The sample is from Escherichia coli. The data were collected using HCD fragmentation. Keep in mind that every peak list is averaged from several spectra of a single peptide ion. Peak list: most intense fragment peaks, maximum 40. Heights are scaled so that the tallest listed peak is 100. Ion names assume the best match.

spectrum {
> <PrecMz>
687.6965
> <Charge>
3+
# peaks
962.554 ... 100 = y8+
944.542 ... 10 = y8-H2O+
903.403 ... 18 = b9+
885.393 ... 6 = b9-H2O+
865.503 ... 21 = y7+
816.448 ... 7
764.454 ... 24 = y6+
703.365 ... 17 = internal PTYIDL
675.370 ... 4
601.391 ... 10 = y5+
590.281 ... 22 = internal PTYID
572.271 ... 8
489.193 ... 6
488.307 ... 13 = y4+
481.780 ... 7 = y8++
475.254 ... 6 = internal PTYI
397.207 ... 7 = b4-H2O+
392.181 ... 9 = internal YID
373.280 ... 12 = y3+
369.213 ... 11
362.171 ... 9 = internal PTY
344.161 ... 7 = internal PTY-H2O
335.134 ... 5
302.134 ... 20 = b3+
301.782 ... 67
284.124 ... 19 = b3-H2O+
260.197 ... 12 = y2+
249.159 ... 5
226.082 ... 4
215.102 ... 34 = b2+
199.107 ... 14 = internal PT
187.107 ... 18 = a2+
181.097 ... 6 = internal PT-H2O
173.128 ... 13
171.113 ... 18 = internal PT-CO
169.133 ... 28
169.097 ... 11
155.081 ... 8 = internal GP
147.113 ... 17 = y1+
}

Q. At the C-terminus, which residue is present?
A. It is lysine (K).

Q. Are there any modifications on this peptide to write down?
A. No modification to report.

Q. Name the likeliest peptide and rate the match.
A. VDSLSTENGPVPTYIDLLK [0.99]

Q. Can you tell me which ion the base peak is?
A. The identity of the m/z 962.554 peak is y8+: the last 8 residues (PTYIDLLK), charge 1+.

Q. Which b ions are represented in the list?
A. b2, b3 and b9.